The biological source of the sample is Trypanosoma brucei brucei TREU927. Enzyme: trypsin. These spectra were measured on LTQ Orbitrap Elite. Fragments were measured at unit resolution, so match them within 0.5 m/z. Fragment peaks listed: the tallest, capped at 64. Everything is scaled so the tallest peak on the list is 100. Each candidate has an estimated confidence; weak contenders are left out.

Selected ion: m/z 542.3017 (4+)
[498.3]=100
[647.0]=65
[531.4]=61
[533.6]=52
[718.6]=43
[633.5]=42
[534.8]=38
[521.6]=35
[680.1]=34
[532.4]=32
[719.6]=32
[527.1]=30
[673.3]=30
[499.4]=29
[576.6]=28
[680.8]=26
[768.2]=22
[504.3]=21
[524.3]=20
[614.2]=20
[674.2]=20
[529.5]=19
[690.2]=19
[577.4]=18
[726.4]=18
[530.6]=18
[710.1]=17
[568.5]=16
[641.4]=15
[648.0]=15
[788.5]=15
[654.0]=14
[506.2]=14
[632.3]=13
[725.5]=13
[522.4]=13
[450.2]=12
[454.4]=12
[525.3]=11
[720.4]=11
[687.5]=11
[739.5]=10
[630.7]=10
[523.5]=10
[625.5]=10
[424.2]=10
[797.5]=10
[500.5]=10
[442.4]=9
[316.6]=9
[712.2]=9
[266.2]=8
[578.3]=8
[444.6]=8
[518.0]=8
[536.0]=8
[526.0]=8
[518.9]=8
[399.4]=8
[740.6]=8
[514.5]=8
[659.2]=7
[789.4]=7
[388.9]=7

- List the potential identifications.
  KVVITDHNMNLLGVTPMRK
Conf.: 0.99

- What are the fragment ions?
  531.4 is y4 | 632.3 is y5 | 633.5 is b11^2 | 680.1 is y18^3 | 687.5 is y12^2 | 718.6 is b13^2 | 768.2 is b14^2 | 788.5 is y7 | 789.4 is y7 iso1

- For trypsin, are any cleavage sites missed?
  The enzyme failed to cut after K1 and R18, giving a count of 2.

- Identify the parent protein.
  AMP-dependent synthetase/ligase domain-containing protein (Tb06.4M18.120, Q584V5), residues 222 to 240.

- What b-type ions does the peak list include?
  b11, b13 and b14.

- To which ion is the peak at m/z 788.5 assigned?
  At m/z 788.5 the ion is y7, which denotes the last 7 residues (GVTPMRK), charge 1+.